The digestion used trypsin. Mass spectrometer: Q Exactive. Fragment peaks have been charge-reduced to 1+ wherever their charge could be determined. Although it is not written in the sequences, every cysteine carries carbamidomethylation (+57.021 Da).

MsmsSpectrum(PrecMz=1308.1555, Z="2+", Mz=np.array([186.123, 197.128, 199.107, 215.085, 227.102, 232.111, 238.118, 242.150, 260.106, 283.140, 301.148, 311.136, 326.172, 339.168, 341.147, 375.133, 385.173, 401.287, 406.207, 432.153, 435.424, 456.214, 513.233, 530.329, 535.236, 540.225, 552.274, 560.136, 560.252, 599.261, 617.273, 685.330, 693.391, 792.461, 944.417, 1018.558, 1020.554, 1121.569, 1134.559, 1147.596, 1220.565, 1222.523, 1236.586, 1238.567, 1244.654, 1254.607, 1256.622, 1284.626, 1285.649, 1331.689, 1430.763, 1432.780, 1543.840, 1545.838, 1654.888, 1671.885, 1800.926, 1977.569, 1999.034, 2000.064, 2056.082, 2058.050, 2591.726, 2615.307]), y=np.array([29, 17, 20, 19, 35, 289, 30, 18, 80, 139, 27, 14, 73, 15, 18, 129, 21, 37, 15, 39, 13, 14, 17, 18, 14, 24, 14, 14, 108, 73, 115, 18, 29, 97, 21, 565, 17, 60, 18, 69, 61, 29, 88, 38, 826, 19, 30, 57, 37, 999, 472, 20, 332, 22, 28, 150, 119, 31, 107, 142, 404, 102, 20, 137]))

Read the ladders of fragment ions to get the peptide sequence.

Since the precursor at m/z 1308.1555 has charge 2+, its neutral mass is 2614.296 Da.

y series, C-terminal residue first, counted from water plus a proton (19.018):
y(n) 401.287: +382.269 = residues left unassigned
y(n) 530.329: +129.042 = E
y(n) 693.391: +163.062 = Y
y(n) 792.461: +99.070 = V
y(n) 1018.558: +226.097 = a gap (could be E + P, in either order)
y(n) 1147.596: +129.038 = E
y(n) 1244.654: +97.058 = P
y(n) 1331.689: +87.035 = S
y(n) 1430.763: +99.074 = V
y(n) 1543.840: +113.077 = L/I
y(n) 1671.885: +128.045 = Q
y(n) 1800.926: +129.041 = E
y(n) 1999.034: +198.108 = a gap (could be P + T, in either order)
Interval from the last y ion to the full peptide (MH+): 616.27 = residues left unassigned

In the b series, reading runs from the N-terminus and begins at a proton (1.007):
b2 260.106: +259.099 = a gap (could be C(+57.02) + V, or M + Q, in either order)
b3 375.133: +115.027 = D
b4 432.153: +57.020 = G
b5 560.252: +128.099 = K
b6 617.273: +57.021 = G
b(n) 944.417: +327.144 = residues left unassigned
b(n) 1284.626: +340.209 = residues left unassigned

From these steps alone: {259.099}DGKG{198.108}EQLVSPE{226.097}VYE{382.269}. Mass does not tell L from I, so L stands for either.

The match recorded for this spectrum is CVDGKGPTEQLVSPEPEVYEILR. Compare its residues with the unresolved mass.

259.099: C[Carbamidomethyl]V, 259.099 by calculation
198.108: PT, 198.100 by calculation
226.097: PE, 226.095 by calculation
382.269: ILR, 382.269 by calculation
Whole peptide: calculated 2614.295 Da, measured 2614.296.

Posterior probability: 0.99
Annotation: 401.29: y3 | 530.33: y4 | 693.39: y5 | 792.46: y6 | 1018.56: y8 | 1147.60: y9 | 1244.65: y10 | 1331.69: y11 | 1430.76: y12 | 1543.84: y13 | 1671.89: y14 | 1800.93: y15 | 1999.03: y17 | 2056.08: y18 | 260.11: b2 | 375.13: b3 | 432.15: b4 | 560.25: b5 | 617.27: b6 | 944.42: b9 | 1284.63: b12 | 1654.89: y14-NH3 | 599.26: b6-H2O | 232.11: a2 | 1256.62: a12 | 2615.31: prec | 186.12: int GK | 199.11: int PT | 227.10: int PE | 242.15: int QL | 301.15: int DGK | 326.17: int PEV | 385.17: int GPTE